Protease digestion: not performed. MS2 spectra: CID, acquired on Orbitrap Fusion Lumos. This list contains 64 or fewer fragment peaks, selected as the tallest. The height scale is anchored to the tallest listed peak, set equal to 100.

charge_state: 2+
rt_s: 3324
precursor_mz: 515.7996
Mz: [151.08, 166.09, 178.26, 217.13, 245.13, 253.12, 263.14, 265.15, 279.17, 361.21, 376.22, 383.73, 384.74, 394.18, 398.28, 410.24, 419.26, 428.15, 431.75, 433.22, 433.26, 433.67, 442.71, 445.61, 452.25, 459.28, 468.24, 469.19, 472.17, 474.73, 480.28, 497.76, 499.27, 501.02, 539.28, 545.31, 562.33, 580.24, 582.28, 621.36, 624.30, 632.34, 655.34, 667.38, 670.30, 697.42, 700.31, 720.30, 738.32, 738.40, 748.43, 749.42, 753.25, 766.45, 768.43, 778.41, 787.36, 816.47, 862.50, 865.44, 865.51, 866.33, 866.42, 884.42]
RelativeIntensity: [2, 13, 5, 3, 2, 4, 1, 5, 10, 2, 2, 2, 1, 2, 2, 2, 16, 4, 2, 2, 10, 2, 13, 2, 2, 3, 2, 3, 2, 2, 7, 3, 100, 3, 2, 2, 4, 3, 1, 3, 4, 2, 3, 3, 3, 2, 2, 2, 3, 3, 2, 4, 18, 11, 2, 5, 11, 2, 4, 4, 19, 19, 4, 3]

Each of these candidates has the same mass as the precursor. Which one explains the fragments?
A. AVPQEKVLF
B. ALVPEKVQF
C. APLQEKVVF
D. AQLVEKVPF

Pick C, APLQEKVVF.

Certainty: 0.99
Assignments: b8 865.51, y1 166.09, b7 766.45, b8 2+ 433.26, y8 2+ 480.28, y2 265.15, y6 749.42, y7 862.50, y5 621.36, b6 667.38, y7 2+ 431.75, b5 539.28, b7 2+ 383.73, internal PLQE 468.24, b7-H2O 748.43, b4 410.24
Probably co-isolated: FPYGDASKF (2+, m/z 516.24): b2 245.13, y4 452.25, b5 580.24, y6 624.30, y7 787.36, y8 884.42